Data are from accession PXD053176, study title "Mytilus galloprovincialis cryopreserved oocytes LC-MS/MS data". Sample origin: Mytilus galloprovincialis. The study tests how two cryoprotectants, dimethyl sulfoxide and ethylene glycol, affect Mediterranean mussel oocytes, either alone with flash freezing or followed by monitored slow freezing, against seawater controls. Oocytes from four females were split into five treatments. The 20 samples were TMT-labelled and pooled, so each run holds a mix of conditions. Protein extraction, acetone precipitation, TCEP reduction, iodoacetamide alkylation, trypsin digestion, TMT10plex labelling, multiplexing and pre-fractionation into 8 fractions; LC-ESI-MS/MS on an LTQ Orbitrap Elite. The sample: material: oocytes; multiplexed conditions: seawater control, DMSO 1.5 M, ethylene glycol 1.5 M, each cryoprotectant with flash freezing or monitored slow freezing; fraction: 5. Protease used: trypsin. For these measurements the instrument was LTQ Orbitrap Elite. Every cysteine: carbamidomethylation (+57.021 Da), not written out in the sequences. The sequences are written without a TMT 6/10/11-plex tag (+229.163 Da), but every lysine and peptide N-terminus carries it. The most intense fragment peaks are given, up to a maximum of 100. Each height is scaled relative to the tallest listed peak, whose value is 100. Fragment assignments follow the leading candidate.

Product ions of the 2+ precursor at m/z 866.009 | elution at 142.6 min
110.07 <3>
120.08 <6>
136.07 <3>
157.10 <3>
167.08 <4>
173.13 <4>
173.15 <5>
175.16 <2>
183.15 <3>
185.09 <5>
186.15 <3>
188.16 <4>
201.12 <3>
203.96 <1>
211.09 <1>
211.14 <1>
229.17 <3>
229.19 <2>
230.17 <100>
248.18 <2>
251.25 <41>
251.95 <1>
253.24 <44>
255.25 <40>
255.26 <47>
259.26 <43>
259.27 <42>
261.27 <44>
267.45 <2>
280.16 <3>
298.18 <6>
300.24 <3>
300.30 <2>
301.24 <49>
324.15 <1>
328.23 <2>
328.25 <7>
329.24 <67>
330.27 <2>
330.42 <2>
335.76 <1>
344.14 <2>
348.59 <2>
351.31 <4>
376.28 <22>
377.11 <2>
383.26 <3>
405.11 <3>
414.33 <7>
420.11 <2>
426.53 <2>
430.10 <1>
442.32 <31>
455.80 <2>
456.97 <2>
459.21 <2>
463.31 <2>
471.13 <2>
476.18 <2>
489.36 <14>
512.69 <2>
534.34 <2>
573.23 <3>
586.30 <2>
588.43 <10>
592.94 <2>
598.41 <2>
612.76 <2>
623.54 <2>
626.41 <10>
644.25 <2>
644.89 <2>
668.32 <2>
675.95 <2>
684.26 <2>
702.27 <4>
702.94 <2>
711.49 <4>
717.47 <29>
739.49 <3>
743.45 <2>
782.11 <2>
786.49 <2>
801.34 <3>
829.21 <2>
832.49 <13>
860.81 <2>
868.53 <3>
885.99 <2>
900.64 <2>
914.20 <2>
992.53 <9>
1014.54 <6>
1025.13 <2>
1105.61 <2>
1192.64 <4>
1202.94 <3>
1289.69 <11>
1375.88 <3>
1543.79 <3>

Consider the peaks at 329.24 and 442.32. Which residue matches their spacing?
Here the gap is 113.08, a match for leucine or isoleucine (L/I) with its residue mass of 113.08.

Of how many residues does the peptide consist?
The peptide has 11 residues.

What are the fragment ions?
376.28 → y1
489.36 → y2
588.43 → y3
717.47 → y4
832.49 → y5
992.53 → y6
1105.61 → y7
1192.64 → y8
1289.69 → y9
329.24 → b1
442.32 → b2
626.41 → b4
739.49 → b5
1014.54 → b7
301.24 → a1
414.33 → a2
598.41 → a4
711.49 → a5
280.16 → int LPS-H2O
298.18 → int LPS
344.14 → int N[Deamidated]EV
405.11 → int CN[Deamidated]E
476.18 → int SICN[Deamidated]
573.23 → int PSICN[Deamidated]
230.17 → whole tag

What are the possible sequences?
VLPSICN[Deamidated]EVLK
Match probability: 99%

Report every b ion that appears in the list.
b1, b2, b4, b5 and b7.

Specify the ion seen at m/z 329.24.
The signal at m/z 329.24 corresponds to b1, namely the first residue (V), charge 1+.

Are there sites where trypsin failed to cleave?
No, none.